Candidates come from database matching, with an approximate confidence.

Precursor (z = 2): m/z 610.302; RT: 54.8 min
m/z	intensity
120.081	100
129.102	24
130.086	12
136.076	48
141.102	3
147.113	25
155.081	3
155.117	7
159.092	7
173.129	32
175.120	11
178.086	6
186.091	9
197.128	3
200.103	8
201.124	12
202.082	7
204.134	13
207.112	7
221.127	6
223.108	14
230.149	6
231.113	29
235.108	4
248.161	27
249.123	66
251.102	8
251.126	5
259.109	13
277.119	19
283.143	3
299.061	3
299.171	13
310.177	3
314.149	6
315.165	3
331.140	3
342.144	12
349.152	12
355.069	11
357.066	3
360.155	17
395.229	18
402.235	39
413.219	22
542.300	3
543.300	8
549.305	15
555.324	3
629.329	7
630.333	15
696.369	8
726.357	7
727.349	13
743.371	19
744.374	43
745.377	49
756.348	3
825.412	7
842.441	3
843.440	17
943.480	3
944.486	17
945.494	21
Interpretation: EFTVNSFFTK
Match probability: 0.99
Calculated mass: 1218.5921 Da | Matched intensity: 40% | Stretches of unproven order: E1-F2
Labelled peaks: imm F = 120.081, y1-H2O = 129.102, y1-NH3 = 130.086, y1 = 147.113, y2-H2O = 230.149, y2 = 248.161, a2 = 249.123, b2-H2O = 259.109, b2 = 277.119, y5^2 = 315.165, internal NSF-H2O = 331.140, internal NSF = 349.152, b3-H2O = 360.155, y3 = 395.229, y4 = 542.300, y5 = 629.329, y6 = 743.371, y7-NH3 = 825.412, y7 = 842.441, y8 = 943.480

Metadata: For digestion, trypsin was used. Spectra were recorded on Q Exactive Plus using HCD fragmentation.